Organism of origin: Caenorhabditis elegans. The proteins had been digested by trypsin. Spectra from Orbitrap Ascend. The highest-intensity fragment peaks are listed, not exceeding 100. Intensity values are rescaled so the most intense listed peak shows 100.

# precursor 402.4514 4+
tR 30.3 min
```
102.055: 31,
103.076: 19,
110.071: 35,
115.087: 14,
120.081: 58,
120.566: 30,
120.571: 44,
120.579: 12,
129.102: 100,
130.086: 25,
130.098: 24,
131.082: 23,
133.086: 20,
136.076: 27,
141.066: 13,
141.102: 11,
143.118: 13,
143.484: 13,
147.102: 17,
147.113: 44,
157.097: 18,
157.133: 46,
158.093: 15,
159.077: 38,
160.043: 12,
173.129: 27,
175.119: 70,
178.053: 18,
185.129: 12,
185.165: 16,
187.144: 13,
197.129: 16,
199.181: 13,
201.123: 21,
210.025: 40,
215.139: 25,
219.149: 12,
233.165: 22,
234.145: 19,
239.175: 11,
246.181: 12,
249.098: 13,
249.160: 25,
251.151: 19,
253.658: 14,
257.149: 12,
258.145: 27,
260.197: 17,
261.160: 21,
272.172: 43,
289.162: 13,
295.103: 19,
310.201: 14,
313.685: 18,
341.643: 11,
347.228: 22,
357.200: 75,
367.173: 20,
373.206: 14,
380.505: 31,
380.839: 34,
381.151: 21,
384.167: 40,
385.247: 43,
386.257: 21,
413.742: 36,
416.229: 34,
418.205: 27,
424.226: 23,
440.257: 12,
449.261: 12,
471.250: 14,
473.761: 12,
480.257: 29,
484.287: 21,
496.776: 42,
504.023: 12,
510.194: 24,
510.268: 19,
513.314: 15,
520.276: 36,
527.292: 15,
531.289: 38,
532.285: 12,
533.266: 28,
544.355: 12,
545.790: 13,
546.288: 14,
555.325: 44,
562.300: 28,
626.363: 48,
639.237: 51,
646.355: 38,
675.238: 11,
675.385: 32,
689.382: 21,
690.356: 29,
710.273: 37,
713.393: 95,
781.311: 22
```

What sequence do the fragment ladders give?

A precursor at m/z 402.4514 with charge 4+ means a neutral mass of 1605.776 Da.

y ions: C-terminus first, starting mass water plus a proton (19.018):
y1 147.113: +128.095 = K
y2 234.145: +87.032 = S
y3 347.228: +113.083 = L/I
y4 484.287: +137.059 = H
y5 555.325: +71.038 = A
y6 626.363: +71.038 = A
y7 713.393: +87.030 = S
Interval from the last y ion to the full peptide (MH+): 893.39 = a stretch of undetermined residues

For the b series, read from the N-terminus and start from a proton (1.007):
b 381.151: +380.144 = a stretch of undetermined residues
b 510.194: +129.043 = E
b 639.237: +129.043 = E
b 710.273: +71.036 = A
b 781.311: +71.038 = A

Across the two ladders, b 781.311 to the complement of y 713.393: 113.09 = L/I

Putting the steps together: <380.144>EEAALSAAHLSK. This is not a full sequence. Mass does not tell L from I, so L stands for either.

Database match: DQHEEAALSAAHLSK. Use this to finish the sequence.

380.144 = DQH (calculated 380.144)
Peptide mass: 1605.775 Da (calculated).

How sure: 99%
Interpreted peaks: 102.055 Imm-E | 110.071 Imm-H | 129.102 y1-H2O | 130.086 y1-NH3 | 147.113 y1 | 234.145 y2 | 313.685 y6++ | 347.228 y3 | 357.200 y7++ | 367.173 internal-SAAH | 381.151 b3 | 413.742 y8++ | 440.257 y9-H2O++ | 449.261 y9++ | 484.287 y4 | 510.194 b4 | 555.325 y5 | 626.363 y6 | 639.237 b5 | 710.273 b6 | 713.393 y7 | 781.311 b7